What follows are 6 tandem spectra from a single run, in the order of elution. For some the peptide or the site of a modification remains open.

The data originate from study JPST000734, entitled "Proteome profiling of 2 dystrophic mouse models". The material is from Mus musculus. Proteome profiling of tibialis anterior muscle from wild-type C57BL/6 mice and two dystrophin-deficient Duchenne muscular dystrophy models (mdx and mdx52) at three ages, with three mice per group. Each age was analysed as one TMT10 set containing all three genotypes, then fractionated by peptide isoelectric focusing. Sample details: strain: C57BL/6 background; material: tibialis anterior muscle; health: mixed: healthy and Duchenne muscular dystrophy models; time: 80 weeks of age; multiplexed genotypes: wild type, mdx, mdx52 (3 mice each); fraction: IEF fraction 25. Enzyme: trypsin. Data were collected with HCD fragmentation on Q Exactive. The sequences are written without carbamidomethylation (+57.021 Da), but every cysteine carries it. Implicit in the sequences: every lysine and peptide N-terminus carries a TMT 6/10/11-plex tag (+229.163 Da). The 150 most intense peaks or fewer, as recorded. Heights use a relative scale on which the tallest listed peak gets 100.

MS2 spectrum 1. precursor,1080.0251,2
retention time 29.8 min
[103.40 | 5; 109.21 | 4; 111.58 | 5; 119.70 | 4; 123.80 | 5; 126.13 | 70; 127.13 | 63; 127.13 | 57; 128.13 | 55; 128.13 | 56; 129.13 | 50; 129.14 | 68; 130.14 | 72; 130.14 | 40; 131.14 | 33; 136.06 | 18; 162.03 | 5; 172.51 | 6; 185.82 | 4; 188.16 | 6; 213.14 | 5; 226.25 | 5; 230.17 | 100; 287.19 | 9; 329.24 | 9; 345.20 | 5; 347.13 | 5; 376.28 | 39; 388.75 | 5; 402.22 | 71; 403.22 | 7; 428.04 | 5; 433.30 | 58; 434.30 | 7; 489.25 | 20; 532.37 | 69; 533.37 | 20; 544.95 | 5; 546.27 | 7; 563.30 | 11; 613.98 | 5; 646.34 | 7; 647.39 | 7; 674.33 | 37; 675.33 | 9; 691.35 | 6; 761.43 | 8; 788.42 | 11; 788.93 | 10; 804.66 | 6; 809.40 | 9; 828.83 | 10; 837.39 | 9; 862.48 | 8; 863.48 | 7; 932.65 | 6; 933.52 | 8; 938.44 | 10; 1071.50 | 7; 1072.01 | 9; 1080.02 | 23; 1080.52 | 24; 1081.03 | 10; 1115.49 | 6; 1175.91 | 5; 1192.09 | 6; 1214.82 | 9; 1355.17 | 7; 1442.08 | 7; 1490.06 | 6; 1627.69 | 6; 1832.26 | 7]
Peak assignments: 376.28 is y1, 433.30 is y2, 532.37 is y3, 647.39 is y4, 761.43 is y5, 862.48 is y6, 933.52 is y7, 287.19 is b1, 402.22 is b2, 489.25 is b3, 546.27 is b4, 674.33 is b5, 837.39 is b6, 938.44 is b7, 1627.69 is b13, 646.34 is a5, 809.40 is a6, 1071.50 is parent-NH3++, 1080.02 is parent++, 230.17 is whole tag, 126.13 is reporter ion, 127.13 is reporter ion, 127.13 is reporter ion, 128.13 is reporter ion, 128.13 is reporter ion, 129.13 is reporter ion, 129.14 is reporter ion, 130.14 is reporter ion, 130.14 is reporter ion, 131.14 is reporter ion, 403.22 is b2 M+1, 434.30 is y2 M+1, 533.37 is y3 M+1, 675.33 is b5 M+1, 863.48 is y6 M+1, 1080.52 is parent++ M+1, 1081.03 is parent++ M+2
Rank 1: GDSGQYTCQATNDVGK
Assignment confidence: 99%
Explained intensity: 83%; Measured neutral mass: 2158.036 Da

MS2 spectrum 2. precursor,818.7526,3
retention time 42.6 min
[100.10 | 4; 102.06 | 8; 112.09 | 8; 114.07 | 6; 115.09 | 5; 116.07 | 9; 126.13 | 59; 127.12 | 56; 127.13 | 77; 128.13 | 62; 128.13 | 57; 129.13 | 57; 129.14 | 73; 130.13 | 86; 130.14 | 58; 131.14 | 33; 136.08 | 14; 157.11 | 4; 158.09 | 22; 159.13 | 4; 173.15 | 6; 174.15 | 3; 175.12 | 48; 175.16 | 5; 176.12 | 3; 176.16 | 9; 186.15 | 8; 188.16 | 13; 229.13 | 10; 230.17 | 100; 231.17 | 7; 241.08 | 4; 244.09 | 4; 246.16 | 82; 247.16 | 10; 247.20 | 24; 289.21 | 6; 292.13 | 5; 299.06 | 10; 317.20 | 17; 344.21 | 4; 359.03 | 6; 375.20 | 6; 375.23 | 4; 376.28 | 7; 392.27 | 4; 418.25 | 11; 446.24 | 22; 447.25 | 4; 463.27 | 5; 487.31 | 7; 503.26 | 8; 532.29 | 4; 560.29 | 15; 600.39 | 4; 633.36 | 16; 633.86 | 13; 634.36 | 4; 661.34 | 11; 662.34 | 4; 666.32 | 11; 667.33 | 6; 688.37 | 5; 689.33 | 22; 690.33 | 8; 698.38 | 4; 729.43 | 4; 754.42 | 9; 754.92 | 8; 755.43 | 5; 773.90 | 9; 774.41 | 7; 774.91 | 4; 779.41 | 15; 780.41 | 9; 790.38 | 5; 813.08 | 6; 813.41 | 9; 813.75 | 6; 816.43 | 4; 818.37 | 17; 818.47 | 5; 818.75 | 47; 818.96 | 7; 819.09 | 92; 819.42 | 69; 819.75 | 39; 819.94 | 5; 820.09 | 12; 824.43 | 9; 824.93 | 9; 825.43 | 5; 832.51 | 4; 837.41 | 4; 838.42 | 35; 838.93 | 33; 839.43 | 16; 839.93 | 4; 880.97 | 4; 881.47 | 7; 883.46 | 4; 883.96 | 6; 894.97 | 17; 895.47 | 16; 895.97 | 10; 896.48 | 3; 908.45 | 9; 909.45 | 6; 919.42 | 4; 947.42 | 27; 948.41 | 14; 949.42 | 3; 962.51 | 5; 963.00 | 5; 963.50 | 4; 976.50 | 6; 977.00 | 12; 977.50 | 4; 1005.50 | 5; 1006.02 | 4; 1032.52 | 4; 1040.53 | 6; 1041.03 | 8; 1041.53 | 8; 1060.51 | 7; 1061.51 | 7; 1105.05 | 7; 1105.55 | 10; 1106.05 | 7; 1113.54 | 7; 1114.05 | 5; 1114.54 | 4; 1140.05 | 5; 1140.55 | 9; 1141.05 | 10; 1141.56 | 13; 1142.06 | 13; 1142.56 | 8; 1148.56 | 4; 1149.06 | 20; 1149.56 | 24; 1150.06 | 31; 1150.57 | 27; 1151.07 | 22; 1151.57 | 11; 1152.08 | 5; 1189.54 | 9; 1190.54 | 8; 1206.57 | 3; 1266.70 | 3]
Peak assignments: 175.12 is y1, 246.16 is y2, 375.20 is y3, 503.26 is y4, 666.32 is y5, 779.41 is y6, 908.45 is y7, 633.36 is y8++, 754.42 is y10++, 883.46 is y12++, 317.20 is b1, 446.24 is b2, 560.29 is b3, 689.33 is b4, 947.42 is b6, 1060.51 is b7, 1189.54 is b8, 773.90 is b9++, 838.42 is b10++, 894.97 is b11++, 976.50 is b12++, 1040.53 is b13++, 1105.05 is b14++, 157.11 is y1-H2O, 158.09 is y1-NH3, 229.13 is y2-NH3, 289.21 is a1, 418.25 is a2, 532.29 is a3, 661.34 is a4, 919.42 is a6, 813.08 is parent-NH3+++, 818.75 is parent+++, 244.09 is int EN, 292.13 is int YQ, 487.31 is int EK, 600.39 is int LEK, 729.43 is int ELEK, 102.06 is Imm-E, 112.09 is Imm-R-NH3, 136.08 is Imm-Y, 230.17 is whole tag, 126.13 is reporter ion, 127.12 is reporter ion, 127.13 is reporter ion, 128.13 is reporter ion, 128.13 is reporter ion, 129.13 is reporter ion, 129.14 is reporter ion, 130.13 is reporter ion, 130.14 is reporter ion, 131.14 is reporter ion, 176.12 is y1 M+1, 231.17 is whole tag M+1, 247.16 is y2 M+1, 447.25 is b2 M+1, 633.86 is y8++ M+1, 634.36 is y8++ M+2, 662.34 is a4 M+1, 667.33 is y5 M+1, 690.33 is b4 M+1, 754.92 is y10++ M+1, 755.43 is y10++ M+2, 774.41 is b9++ M+1, 774.91 is b9++ M+2, 780.41 is y6 M+1, 813.41 is parent-NH3+++ M+1, 813.75 is parent-NH3+++ M+2, 819.09 is parent+++ M+1, 819.42 is parent+++ M+2, 819.75 is parent+++ M+3, 838.93 is b10++ M+1, 839.43 is b10++ M+2, 839.93 is b10++ M+3, 883.96 is y12++ M+1, 895.47 is b11++ M+1, 895.97 is b11++ M+2, 896.48 is b11++ M+3, 909.45 is y7 M+1, 948.41 is b6 M+1, 949.42 is b6 M+2, 977.00 is b12++ M+1, 977.50 is b12++ M+2, 1041.03 is b13++ M+1, 1041.53 is b13++ M+2, 1061.51 is b7 M+1, 1105.55 is b14++ M+1, 1106.05 is b14++ M+2, 1190.54 is b8 M+1
Rank 1: SENEEELEKELYQEAR
Assignment confidence: 99%
Explained intensity: 78%; Measured neutral mass: 2453.236 Da

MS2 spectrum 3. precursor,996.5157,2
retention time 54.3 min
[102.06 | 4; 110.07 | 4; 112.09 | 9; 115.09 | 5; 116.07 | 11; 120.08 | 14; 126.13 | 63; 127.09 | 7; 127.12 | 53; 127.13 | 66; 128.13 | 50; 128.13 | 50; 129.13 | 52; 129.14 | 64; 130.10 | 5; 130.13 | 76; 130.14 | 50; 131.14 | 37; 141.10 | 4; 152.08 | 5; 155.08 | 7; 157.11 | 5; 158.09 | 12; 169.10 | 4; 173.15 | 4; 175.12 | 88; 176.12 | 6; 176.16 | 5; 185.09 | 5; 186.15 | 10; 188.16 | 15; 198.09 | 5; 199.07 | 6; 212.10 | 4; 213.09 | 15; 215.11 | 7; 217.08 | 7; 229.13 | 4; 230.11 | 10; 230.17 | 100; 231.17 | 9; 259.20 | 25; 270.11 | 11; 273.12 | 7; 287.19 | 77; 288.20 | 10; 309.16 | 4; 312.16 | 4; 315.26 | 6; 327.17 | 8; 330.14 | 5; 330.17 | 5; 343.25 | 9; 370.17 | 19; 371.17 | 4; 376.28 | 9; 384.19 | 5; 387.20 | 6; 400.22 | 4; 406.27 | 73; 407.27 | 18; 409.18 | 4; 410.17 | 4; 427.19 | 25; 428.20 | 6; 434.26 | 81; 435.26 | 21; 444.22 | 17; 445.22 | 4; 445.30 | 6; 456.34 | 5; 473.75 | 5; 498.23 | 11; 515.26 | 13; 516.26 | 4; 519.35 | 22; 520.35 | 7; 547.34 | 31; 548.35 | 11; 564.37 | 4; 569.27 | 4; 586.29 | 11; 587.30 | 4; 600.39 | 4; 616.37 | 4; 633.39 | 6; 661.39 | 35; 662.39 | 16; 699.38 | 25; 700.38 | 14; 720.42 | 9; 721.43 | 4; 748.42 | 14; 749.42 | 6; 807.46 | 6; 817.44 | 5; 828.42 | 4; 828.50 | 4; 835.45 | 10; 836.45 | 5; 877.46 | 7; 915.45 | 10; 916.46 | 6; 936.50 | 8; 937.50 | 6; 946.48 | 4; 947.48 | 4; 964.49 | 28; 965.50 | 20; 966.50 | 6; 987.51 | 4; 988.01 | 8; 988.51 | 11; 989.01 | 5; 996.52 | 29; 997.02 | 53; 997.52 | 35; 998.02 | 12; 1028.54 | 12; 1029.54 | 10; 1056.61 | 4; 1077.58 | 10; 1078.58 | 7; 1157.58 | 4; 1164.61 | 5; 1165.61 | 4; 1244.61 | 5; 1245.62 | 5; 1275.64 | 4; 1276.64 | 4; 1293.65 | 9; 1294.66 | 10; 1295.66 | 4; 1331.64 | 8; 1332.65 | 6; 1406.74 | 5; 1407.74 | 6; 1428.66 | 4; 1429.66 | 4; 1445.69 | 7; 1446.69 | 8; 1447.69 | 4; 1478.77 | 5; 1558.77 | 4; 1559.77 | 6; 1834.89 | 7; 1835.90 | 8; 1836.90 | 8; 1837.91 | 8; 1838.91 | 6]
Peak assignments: 175.12 is y1, 387.20 is y3, 444.22 is y4, 515.26 is y5, 586.29 is y6, 699.38 is y7, 828.42 is y8, 915.45 is y9, 1028.54 is y10, 1157.58 is y11, 1244.61 is y12, 1331.64 is y13, 1445.69 is y14, 1558.77 is y15, 287.19 is b1, 434.26 is b2, 547.34 is b3, 661.39 is b4, 748.42 is b5, 835.45 is b6, 964.49 is b7, 1077.58 is b8, 1164.61 is b9, 1293.65 is b10, 1406.74 is b11, 157.11 is y1-H2O, 158.09 is y1-NH3, 273.12 is y2-NH3, 370.17 is y3-NH3, 427.19 is y4-NH3, 498.23 is y5-NH3, 569.27 is y6-NH3, 1428.66 is y14-NH3, 817.44 is b6-H2O, 946.48 is b7-H2O, 1275.64 is b10-H2O, 1276.64 is b10-NH3, 259.20 is a1, 406.27 is a2, 519.35 is a3, 633.39 is a4, 720.42 is a5, 807.46 is a6, 936.50 is a7, 987.51 is parent-H2O++, 988.01 is parent-NH3++, 996.52 is parent++, 127.09 is int GP-CO, 155.08 is int GP, 185.09 is int PD-CO, 199.07 is int SE-H2O, 213.09 is int PD, 217.08 is int SE, 270.11 is int GPD, 312.16 is int SEL-H2O, 330.17 is int SEL, 102.06 is Imm-E, 112.09 is Imm-R-NH3, 120.08 is Imm-F, 230.17 is whole tag, 126.13 is reporter ion, 127.12 is reporter ion, 127.13 is reporter ion, 128.13 is reporter ion, 128.13 is reporter ion, 129.13 is reporter ion, 129.14 is reporter ion, 130.13 is reporter ion, 130.14 is reporter ion, 131.14 is reporter ion, 176.12 is y1 M+1, 231.17 is whole tag M+1, 288.20 is b1 M+1, 371.17 is y3-NH3 M+1, 407.27 is a2 M+1, 428.20 is y4-NH3 M+1, 435.26 is b2 M+1, 445.22 is y4 M+1, 516.26 is y5 M+1, 520.35 is a3 M+1, 548.35 is b3 M+1, 587.30 is y6 M+1, 662.39 is b4 M+1, 700.38 is y7 M+1, 721.43 is a5 M+1, 749.42 is b5 M+1, 836.45 is b6 M+1, 916.46 is y9 M+1, 937.50 is a7 M+1, 965.50 is b7 M+1, 966.50 is b7 M+2, 988.51 is parent-NH3++ M+1, 989.01 is parent-NH3++ M+2, 997.02 is parent++ M+1, 997.52 is parent++ M+2, 998.02 is parent++ M+3, 1029.54 is y10 M+1, 1078.58 is b8 M+1, 1165.61 is b9 M+1, 1245.62 is y12 M+1, 1294.66 is b10 M+1, 1295.66 is b10 M+2, 1332.65 is y13 M+1, 1407.74 is b11 M+1, 1429.66 is y14-NH3 M+1, 1446.69 is y14 M+1, 1447.69 is y14 M+2, 1559.77 is y15 M+1
Rank 1: GFLNSSELSELAAGPDR
Assignment confidence: 99%
Explained intensity: 89%; Measured neutral mass: 1991.017 Da

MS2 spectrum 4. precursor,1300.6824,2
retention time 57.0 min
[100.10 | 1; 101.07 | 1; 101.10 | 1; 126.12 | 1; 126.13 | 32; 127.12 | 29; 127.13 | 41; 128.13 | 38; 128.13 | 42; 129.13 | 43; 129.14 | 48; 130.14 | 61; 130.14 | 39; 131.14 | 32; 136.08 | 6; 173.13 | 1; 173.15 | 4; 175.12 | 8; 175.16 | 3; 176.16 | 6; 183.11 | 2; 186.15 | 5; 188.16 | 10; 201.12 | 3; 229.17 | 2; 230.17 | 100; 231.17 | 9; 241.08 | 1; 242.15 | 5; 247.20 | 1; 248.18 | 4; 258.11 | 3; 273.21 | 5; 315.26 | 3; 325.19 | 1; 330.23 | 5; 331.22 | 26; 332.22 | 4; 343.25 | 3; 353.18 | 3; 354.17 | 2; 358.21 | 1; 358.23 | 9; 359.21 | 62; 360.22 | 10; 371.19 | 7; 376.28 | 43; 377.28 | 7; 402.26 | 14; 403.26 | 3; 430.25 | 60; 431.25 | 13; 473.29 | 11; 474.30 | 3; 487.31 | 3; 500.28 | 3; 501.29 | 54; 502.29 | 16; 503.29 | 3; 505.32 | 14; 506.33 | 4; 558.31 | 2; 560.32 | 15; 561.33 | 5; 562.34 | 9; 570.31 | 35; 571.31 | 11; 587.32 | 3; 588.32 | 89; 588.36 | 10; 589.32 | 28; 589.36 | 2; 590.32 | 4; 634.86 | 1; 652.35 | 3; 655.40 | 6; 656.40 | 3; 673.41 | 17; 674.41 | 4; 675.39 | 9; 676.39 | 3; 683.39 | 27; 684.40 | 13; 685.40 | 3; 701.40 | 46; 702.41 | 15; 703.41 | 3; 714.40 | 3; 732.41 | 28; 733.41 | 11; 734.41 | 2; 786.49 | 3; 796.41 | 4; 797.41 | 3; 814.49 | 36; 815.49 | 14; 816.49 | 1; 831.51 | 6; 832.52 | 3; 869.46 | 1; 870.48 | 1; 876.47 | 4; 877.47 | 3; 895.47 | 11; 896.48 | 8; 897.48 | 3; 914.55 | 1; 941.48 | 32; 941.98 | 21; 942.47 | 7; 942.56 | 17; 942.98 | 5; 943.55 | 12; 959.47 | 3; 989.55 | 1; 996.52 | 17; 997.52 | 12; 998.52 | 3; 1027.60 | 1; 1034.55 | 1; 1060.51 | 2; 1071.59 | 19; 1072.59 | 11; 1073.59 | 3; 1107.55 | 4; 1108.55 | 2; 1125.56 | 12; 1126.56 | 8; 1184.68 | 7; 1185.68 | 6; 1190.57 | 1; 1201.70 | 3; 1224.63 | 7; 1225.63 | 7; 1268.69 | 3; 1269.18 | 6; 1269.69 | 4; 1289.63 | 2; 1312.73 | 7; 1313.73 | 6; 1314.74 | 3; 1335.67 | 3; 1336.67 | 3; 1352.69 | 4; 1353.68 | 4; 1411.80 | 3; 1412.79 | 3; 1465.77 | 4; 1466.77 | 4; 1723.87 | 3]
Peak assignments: 376.28 is y1, 505.32 is y2, 652.35 is y3, 796.41 is y5, 959.47 is y6, 1060.51 is y7, 359.21 is b1, 430.25 is b2, 501.29 is b3, 588.32 is b4, 701.40 is b5, 814.49 is b6, 1071.59 is b8, 1184.68 is b9, 1312.73 is b10, 1411.80 is b11, 487.31 is y2-H2O, 588.36 is y3-CH4SO, 675.39 is y4-CH4SO, 732.41 is y5-CH4SO, 895.47 is y6-CH4SO, 996.52 is y7-CH4SO, 1125.56 is y8-CH4SO, 1224.63 is y9-CH4SO, 1352.69 is y10-CH4SO, 1465.77 is y11-CH4SO, 941.48 is y14-H2O++, 570.31 is b4-H2O, 683.39 is b5-H2O, 331.22 is a1, 402.26 is a2, 473.29 is a3, 560.32 is a4, 673.41 is a5, 786.49 is a6, 173.13 is int SI-CO, 183.11 is int SI-H2O, 201.12 is int SI, 242.15 is int LQ, 258.11 is int QE, 353.18 is int LQE-H2O, 371.19 is int LQE, 101.07 is Imm-Q, 136.08 is Imm-Y, 230.17 is whole tag, 126.12 is reporter ion, 126.13 is reporter ion, 127.12 is reporter ion, 127.13 is reporter ion, 128.13 is reporter ion, 128.13 is reporter ion, 129.13 is reporter ion, 129.14 is reporter ion, 130.14 is reporter ion, 130.14 is reporter ion, 131.14 is reporter ion, 231.17 is whole tag M+1, 332.22 is a1 M+1, 360.22 is b1 M+1, 377.28 is y1 M+1, 403.26 is a2 M+1, 431.25 is b2 M+1, 474.30 is a3 M+1, 502.29 is b3 M+1, 503.29 is b3 M+2, 506.33 is y2 M+1, 561.33 is a4 M+1, 571.31 is b4-H2O M+1, 589.32 is b4 M+1, 589.36 is y3-CH4SO M+1, 590.32 is b4 M+2, 674.41 is a5 M+1, 676.39 is y4-CH4SO M+1, 684.40 is b5-H2O M+1, 685.40 is b5-H2O M+2, 702.41 is b5 M+1, 703.41 is b5 M+2, 733.41 is y5-CH4SO M+1, 734.41 is y5-CH4SO M+2, 797.41 is y5 M+1, 815.49 is b6 M+1, 816.49 is b6 M+2, 896.48 is y6-CH4SO M+1, 897.48 is y6-CH4SO M+2, 941.98 is y14-H2O++ M+1, 997.52 is y7-CH4SO M+1, 998.52 is y7-CH4SO M+2, 1072.59 is b8 M+1, 1073.59 is b8 M+2, 1126.56 is y8-CH4SO M+1, 1185.68 is b9 M+1, 1225.63 is y9-CH4SO M+1, 1313.73 is b10 M+1, 1314.74 is b10 M+2, 1353.68 is y10-CH4SO M+1, 1412.79 is b11 M+1, 1466.77 is y11-CH4SO M+1
Rank 1: EAASILQELQVETYGSM(ox)EK
Assignment confidence: 99%
Explained intensity: 88%; Measured neutral mass: 2599.350 Da

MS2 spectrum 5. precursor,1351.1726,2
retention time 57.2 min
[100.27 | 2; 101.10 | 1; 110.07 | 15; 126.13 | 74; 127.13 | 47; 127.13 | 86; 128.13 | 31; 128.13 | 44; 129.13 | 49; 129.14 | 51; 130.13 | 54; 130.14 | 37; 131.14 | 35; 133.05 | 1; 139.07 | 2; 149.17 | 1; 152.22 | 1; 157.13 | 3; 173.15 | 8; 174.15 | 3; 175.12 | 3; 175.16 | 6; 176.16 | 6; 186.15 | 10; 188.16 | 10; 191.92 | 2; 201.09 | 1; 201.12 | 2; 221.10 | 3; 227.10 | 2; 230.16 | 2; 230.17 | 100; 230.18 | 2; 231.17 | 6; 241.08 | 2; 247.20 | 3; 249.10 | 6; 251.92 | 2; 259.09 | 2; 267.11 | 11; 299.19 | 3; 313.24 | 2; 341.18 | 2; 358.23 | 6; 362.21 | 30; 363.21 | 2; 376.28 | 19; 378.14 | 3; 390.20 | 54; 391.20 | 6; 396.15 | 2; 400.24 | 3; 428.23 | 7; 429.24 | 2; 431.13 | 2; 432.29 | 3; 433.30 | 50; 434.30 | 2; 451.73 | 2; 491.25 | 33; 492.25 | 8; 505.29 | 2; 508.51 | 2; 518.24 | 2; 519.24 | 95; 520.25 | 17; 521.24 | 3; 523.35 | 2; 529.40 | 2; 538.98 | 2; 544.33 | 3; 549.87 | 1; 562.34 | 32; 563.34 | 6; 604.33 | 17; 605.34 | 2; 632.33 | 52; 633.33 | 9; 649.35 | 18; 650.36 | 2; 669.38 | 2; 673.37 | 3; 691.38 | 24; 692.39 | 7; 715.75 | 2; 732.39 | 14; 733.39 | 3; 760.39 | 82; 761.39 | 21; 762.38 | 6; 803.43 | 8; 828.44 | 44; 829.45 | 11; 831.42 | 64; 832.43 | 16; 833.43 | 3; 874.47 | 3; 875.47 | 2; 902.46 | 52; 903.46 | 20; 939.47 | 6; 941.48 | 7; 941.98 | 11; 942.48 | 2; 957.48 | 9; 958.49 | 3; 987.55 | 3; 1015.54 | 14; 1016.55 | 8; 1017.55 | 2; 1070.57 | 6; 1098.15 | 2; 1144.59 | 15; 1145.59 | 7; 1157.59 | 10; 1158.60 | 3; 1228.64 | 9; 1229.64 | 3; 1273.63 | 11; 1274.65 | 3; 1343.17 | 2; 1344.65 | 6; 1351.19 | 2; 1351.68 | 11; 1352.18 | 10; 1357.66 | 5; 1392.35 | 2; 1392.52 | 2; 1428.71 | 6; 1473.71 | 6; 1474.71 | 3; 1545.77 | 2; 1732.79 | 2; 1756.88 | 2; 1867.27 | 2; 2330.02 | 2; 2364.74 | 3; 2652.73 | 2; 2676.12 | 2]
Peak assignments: 376.28 is y1, 433.30 is y2, 562.34 is y3, 691.38 is y4, 828.44 is y5, 957.48 is y6, 1070.57 is y7, 1157.59 is y8, 1228.64 is y9, 1428.71 is y11, 390.20 is b1, 519.24 is b2, 632.33 is b3, 760.39 is b4, 831.42 is b5, 902.46 is b6, 1015.54 is b7, 1144.59 is b8, 1273.63 is b9, 1473.71 is b11, 544.33 is y3-H2O, 673.37 is y4-H2O, 939.47 is y6-H2O, 362.21 is a1, 491.25 is a2, 604.33 is a3, 732.39 is a4, 803.43 is a5, 874.47 is a6, 987.55 is a7, 201.09 is int EA, 201.12 is int SL, 241.08 is int EE-H2O, 249.10 is int EH-H2O, 259.09 is int EE, 267.11 is int EH, 378.14 is int EHE-H2O, 396.15 is int EHE, 110.07 is Imm-H, 230.17 is whole tag, 126.13 is reporter ion, 127.13 is reporter ion, 127.13 is reporter ion, 128.13 is reporter ion, 128.13 is reporter ion, 129.13 is reporter ion, 129.14 is reporter ion, 130.13 is reporter ion, 130.14 is reporter ion, 131.14 is reporter ion, 231.17 is whole tag M+1, 363.21 is a1 M+1, 391.20 is b1 M+1, 434.30 is y2 M+1, 492.25 is a2 M+1, 520.25 is b2 M+1, 563.34 is y3 M+1, 605.34 is a3 M+1, 633.33 is b3 M+1, 692.39 is y4 M+1, 733.39 is a4 M+1, 761.39 is b4 M+1, 829.45 is y5 M+1, 832.43 is b5 M+1, 833.43 is b5 M+2, 875.47 is a6 M+1, 903.46 is b6 M+1, 958.49 is y6 M+1, 1016.55 is b7 M+1, 1017.55 is b7 M+2, 1145.59 is b8 M+1, 1158.60 is y8 M+1, 1229.64 is y9 M+1, 1274.65 is b9 M+1, 1474.71 is b11 M+1
Rank 1: CELQAALEEAEASLEHEEGK
Assignment confidence: 50%
Not ruled out: CEIQAALEEAEASLEHEEGK, probability 50%
The sequence fits with Ile and with Leu.
Measured neutral mass: 2700.331 Da

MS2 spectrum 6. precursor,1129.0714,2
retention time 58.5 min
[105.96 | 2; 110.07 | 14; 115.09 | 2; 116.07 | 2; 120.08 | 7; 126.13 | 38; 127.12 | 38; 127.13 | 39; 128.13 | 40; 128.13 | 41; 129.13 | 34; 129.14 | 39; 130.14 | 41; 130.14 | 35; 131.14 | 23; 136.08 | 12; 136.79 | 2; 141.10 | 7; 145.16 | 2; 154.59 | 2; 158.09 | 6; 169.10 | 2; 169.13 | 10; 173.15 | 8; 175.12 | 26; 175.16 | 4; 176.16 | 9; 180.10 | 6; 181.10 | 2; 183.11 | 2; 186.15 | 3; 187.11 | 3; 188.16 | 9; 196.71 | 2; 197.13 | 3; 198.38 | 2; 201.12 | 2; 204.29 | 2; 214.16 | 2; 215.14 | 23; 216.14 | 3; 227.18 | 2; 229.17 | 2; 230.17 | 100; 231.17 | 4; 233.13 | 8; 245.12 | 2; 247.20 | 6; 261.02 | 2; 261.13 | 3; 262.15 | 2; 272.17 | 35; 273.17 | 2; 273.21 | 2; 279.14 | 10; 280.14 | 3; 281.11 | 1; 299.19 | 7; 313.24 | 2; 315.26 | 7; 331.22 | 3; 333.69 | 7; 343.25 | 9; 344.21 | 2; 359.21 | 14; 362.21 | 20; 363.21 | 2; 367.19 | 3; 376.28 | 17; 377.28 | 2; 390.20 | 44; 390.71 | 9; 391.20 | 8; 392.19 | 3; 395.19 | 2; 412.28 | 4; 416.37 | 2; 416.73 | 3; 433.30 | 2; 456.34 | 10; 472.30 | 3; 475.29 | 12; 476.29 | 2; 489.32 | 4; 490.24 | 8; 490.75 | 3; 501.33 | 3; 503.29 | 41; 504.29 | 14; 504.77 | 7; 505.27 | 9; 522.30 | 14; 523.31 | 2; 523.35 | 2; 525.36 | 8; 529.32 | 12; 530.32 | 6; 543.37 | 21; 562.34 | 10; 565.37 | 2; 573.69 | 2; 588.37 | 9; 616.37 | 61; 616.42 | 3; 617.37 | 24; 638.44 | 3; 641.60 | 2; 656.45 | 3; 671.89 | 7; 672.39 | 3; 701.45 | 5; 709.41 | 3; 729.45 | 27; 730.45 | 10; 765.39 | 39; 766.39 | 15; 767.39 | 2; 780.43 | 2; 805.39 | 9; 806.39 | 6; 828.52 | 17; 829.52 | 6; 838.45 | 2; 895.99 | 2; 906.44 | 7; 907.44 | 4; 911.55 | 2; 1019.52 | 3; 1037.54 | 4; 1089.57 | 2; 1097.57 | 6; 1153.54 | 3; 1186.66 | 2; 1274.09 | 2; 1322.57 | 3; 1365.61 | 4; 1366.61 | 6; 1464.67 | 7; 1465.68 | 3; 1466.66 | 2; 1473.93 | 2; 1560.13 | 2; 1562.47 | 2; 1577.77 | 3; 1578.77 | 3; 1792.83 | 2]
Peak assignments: 175.12 is y1, 262.15 is y2, 522.30 is y4, 765.39 is y7, 1153.54 is y10, 390.20 is b1, 503.29 is b2, 616.37 is b3, 729.45 is b4, 828.52 is b5, 158.09 is y1-NH3, 245.12 is y2-NH3, 392.19 is y3-NH3, 504.29 is y4-H2O, 505.27 is y4-NH3, 1365.61 is y12-CH4SO, 1464.67 is y13-CH4SO, 1577.77 is y14-CH4SO, 362.21 is a1, 475.29 is a2, 588.37 is a3, 701.45 is a4, 120.08 is Imm-F, 230.17 is whole tag, 126.13 is reporter ion, 127.12 is reporter ion, 127.13 is reporter ion, 128.13 is reporter ion, 128.13 is reporter ion, 129.13 is reporter ion, 129.14 is reporter ion, 130.14 is reporter ion, 130.14 is reporter ion, 131.14 is reporter ion, 231.17 is whole tag M+1, 363.21 is a1 M+1, 391.20 is b1 M+1, 523.31 is y4 M+1, 617.37 is b3 M+1, 730.45 is b4 M+1, 766.39 is y7 M+1, 767.39 is y7 M+2, 829.52 is b5 M+1, 1366.61 is y12-CH4SO M+1, 1465.68 is y13-CH4SO M+1, 1578.77 is y14-CH4SO M+1
Rank 1: CLLIVM(ox)ECLDGGELFSR
Assignment confidence: 99%
Explained intensity: 65%; Measured neutral mass: 2256.128 Da